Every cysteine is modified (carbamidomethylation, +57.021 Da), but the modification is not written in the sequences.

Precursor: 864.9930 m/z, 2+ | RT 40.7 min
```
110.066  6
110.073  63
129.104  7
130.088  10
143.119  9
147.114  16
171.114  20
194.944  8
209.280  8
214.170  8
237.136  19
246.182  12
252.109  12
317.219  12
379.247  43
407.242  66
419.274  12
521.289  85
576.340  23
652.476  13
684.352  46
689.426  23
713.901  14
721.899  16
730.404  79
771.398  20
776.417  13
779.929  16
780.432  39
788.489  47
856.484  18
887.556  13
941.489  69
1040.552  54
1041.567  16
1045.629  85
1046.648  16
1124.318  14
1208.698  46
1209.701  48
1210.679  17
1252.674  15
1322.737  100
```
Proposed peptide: AVVHNYSAVVLGTTAVK (99%)
Bond coverage: 13 of 16
Species: Homo sapiens
Order not fixed by the main ion series: A1-V2, S7-A8
Interpreted peaks:
110.073  imm(H)
129.104  y1-H2O
130.088  y1-NH3
143.119  a2
147.114  y1
171.114  b2
237.136  int VH
246.182  y2
252.109  int HN
317.219  y3
379.247  a4
407.242  b4
521.289  b5
576.340  y6
684.352  b6
689.426  y7
721.899  y14-NH3 2+
730.404  y14 2+
779.929  y15 2+
788.489  y8
856.484  precursor-NH3 2+
887.556  y9
941.489  b9
1040.552  b10
1045.629  y11
1208.698  y12
1209.701  y12 isotope
1210.679  b12
1322.737  y13

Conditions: Sample: Homo sapiens. Fragmentation by HCD.